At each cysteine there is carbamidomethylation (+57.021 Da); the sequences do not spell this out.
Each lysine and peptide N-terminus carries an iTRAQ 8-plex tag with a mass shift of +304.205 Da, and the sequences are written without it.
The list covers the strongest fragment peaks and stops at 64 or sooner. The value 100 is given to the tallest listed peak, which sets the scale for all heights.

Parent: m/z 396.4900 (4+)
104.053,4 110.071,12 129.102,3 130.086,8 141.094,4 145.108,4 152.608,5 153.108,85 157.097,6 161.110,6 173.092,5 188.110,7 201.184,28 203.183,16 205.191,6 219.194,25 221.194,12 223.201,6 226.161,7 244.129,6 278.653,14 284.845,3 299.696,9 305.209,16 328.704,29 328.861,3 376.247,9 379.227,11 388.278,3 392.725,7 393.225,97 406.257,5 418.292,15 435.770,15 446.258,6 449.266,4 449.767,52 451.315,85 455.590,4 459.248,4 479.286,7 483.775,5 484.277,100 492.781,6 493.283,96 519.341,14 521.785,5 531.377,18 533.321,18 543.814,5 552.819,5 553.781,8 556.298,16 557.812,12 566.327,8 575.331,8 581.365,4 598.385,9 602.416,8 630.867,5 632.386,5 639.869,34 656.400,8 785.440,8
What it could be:
  TIHEISFK [very high]
Formula: C59[13C]14H119N17[15N]2O19
Precursor error: -2.0 ppm
Matched intensity: 53%
Bonds covered: 7 of 7
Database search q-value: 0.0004
Source protein: Glycerol-3-phosphate dehydrogenase NAD-dependent C-terminal domain-containing protein (PTTT1_LOCUS7271, A0A8J9S0X0)
Location: 54-61
Measured neutral mass: 1581.931 Da
Order not shown by the fragments: none
Fragment annotation:
484.28,b6-H2O++
393.23,b4++
493.28,b6++
451.32,y1
449.77,b5++
328.70,b3++
305.21,whole tag
519.34,b2
110.07,immonium H
557.81,b7-H2O++
299.70,y2++
598.39,y2
785.44,b4
656.40,b3
226.16,y1++
406.26,b1

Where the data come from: Taxonomy: Phaeodactylum tricornutum. The digest was prepared with trypsin. The instrument in this experiment was LTQ Orbitrap Velos.